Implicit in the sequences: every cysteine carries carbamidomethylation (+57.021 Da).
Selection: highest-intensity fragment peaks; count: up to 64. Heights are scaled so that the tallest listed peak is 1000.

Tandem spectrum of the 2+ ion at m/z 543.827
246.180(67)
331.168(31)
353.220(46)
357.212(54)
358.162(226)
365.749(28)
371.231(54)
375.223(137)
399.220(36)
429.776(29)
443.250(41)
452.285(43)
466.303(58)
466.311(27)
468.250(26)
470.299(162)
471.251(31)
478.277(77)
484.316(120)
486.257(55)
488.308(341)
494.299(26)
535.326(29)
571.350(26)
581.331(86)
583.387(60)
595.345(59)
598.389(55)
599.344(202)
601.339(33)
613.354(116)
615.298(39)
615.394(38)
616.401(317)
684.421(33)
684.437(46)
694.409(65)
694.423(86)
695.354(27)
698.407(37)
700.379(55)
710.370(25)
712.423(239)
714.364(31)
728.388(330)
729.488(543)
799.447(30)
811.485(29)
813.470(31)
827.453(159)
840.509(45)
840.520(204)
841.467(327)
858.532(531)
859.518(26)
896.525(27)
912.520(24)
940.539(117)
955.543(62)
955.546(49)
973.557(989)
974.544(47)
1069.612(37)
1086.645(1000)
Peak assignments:
ion	m/z
y2+	246.180
int. ELK-H2O	353.220
y3-H2O+	357.212
b3+	358.162
int. ELK	371.231
y3+	375.223
y7++	429.776
a4+	443.250
y4-H2O+	470.299
b4+	471.251
y8-H2O++	478.277
int. ELKI	484.316
int. DELK	486.257
y4+	488.308
b5-H2O+	581.331
y5-H2O+	598.389
b5+	599.344
y5+	616.401
b6-H2O+	694.409
b6+	712.423
y6+	729.488
a7+	813.470
y7-H2O+	840.520
b7+	841.467
y7+	858.532
b8+	940.539
y8-H2O+	955.546
y8+	973.557
parent+	1086.645
Peptide: LDELKIEVK (high)
Modifications: none
Share of listed intensity explained: 77%
Bond coverage: 8 of 8
Observed mass: 1085.639 Da
Residues the ladder does not order: none

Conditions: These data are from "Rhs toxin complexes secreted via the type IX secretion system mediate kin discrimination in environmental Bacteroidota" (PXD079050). Biological source: Chryseobacterium nematophagum. The sample: material: culture supernatant (secreted proteins); time: overnight culture; extract: TCA precipitation. Proteins were digested with trypsin. The data come from timsTOF HT.